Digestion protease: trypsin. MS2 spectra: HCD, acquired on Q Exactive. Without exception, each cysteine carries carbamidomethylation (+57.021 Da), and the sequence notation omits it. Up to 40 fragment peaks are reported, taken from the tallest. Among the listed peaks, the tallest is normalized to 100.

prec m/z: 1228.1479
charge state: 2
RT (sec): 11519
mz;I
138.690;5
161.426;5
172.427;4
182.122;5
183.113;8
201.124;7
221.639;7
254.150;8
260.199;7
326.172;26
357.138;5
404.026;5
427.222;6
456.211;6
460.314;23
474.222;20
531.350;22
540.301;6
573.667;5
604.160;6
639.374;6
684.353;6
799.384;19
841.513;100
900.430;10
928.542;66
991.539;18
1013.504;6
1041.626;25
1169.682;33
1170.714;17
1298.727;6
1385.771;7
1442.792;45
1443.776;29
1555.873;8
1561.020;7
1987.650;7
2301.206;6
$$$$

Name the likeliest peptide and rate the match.
VTASDPLDTLGSEGALSPGGVASLLK
Probability correct: 99%
Other contenders: -

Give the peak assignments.
y9 = 841.51 | y10 = 928.54 | y16 = 1442.79 | y13 = 1169.68 | int. DPL = 326.17 | y11 = 1041.63 | y4 = 460.31 | y5 = 531.35 | b5 = 474.22 | b8 = 799.38 | y21²⁺ = 991.54 | b9 = 900.43 | b3-H2O = 254.15 | b2-H2O = 183.11 | y17 = 1555.87 | y2 = 260.20 | y15 = 1385.77 | b2 = 201.12 | b7 = 684.35 | b5-H2O = 456.21 | int. PLDTL = 540.30 | int. PLDT = 427.22 | y14 = 1298.73 | b10 = 1013.50

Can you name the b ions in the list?
b2, b5, b7, b8, b9 and b10.